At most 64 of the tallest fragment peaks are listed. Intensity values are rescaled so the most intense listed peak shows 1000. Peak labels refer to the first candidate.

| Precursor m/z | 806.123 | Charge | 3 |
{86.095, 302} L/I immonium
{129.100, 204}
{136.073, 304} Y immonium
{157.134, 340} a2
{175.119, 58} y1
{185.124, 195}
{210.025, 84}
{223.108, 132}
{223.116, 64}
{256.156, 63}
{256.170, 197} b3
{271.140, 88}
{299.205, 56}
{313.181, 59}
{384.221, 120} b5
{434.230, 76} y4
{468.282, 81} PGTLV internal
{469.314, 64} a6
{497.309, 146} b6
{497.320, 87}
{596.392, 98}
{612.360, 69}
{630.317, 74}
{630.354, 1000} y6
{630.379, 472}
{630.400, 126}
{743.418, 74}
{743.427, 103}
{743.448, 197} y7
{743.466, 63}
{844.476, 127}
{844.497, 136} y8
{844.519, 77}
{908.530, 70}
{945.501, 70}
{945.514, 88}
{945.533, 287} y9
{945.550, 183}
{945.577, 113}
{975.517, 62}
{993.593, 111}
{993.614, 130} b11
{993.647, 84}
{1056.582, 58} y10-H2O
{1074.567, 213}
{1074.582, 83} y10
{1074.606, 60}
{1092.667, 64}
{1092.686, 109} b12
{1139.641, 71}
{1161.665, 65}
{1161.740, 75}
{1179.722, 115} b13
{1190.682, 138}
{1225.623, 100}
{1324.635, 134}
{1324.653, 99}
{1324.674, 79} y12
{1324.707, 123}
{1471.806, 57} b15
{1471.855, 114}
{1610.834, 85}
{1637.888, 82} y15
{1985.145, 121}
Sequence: AIAAGLKPGTLVSYETTLPVGTTR (confidence 99%)
Modifications: none
Molecular formula: C108H182N28O34
Theoretical neutral mass: 2415.3373 Da
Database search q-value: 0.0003
Precursor neutral mass: 2415.347 Da
Order not shown by the fragments: A1-A3, A4-G5, K7-G9, T10-L11, P19-V20, G21-T23

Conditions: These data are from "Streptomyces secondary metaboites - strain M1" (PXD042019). Origin (species): Streptomyces globisporus. Conditions of this sample: strain: M1 (rhizosphere isolate); material: mycelium (intracellular proteins); time: 3 days; extract: tryptic/Lys-C peptides of TCA-precipitated protein. The enzyme used for digestion was trypsin. The spectra were recorded on TripleTOF 5600.